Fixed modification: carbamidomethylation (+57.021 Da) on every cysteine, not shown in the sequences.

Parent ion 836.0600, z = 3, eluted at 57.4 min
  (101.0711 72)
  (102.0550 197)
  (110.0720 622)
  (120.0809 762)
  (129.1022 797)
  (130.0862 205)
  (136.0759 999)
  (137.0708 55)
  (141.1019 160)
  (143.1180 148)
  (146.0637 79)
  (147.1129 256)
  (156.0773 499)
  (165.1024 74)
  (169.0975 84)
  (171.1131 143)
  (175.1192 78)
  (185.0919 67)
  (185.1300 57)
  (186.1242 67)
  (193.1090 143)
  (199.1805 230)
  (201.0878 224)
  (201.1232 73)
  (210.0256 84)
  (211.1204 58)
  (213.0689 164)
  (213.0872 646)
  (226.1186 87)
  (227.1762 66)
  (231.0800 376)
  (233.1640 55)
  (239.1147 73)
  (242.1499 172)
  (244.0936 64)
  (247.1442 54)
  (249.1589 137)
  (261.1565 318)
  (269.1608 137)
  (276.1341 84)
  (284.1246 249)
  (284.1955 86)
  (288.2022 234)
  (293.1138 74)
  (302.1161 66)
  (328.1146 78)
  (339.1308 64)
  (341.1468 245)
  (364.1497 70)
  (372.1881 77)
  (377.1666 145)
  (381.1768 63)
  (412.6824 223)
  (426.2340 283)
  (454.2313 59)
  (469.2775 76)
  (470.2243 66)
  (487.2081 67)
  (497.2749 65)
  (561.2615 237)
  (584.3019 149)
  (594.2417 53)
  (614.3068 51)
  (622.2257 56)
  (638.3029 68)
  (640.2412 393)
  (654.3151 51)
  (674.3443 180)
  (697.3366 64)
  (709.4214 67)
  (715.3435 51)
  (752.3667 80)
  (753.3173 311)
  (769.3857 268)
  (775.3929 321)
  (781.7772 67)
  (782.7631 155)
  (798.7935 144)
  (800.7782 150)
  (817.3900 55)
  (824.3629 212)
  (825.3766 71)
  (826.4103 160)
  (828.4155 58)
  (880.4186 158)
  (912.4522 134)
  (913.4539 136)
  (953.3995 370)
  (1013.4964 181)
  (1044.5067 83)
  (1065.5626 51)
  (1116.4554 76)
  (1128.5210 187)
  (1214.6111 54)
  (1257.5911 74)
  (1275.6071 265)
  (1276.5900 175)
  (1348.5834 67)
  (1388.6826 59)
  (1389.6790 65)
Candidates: {"(+42.01)-MGAPDAGLAEYLFDTHTLGNENK": 0.99}
Elemental formula: C109H164N28O38S
Precursor mass error: +4.0 ppm
Bond coverage: 12 of 22
Protein: Ferritin, mitochondrial (FTMT, Q8N4E7)
Location: 218-240
Taxon: Homo sapiens
Measured neutral mass: 2505.158 Da
Residues the ladder does not order: M1-G2, P4-Y11, G19-E21
Fragment annotation: 136.0759 [imm Y]; 129.1022 [y1-18]; 120.0809 [imm F]; 110.0720 [imm H]; 231.0800 [b2]; 775.3929 [y7]; 261.1565 [y2]; 1275.6071 [y11]; 147.1129 [y1]; 284.1246 [int(APD)]; 341.1468 [int(GAPD)]; 561.2615 [y5]; 130.0862 [y1-17]; 102.0550 [imm E]; 1128.5210 [y10]; 1013.4964 [y9]; 674.3443 [y6]; 242.1499 [int(AGL)]; 213.0689 [b2-18]; 913.4539 [y8 isotope]; 912.4522 [y8]; 226.1186 [int(GAP)]; 146.0637 [a1]; 372.1881 [y3-18]; 1257.5911 [y11-18]; 364.1497 [int(AEY)]; 638.3029 [y11^2]; 487.2081 [y4-17]; 302.1161 [b3]; 1389.6790 [y12 isotope]; 244.0936 [int(DAG)]; 454.2313 [int(PDAGL)]; 1388.6826 [y12]

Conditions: Origin (species): Homo sapiens. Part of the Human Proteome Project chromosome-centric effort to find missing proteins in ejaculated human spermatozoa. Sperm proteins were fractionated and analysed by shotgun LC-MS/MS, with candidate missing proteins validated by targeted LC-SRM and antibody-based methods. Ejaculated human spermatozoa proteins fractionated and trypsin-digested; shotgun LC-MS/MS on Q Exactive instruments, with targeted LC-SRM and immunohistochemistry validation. The sample: material: ejaculated spermatozoa. Digestion was done with trypsin. Fragmentation = HCD.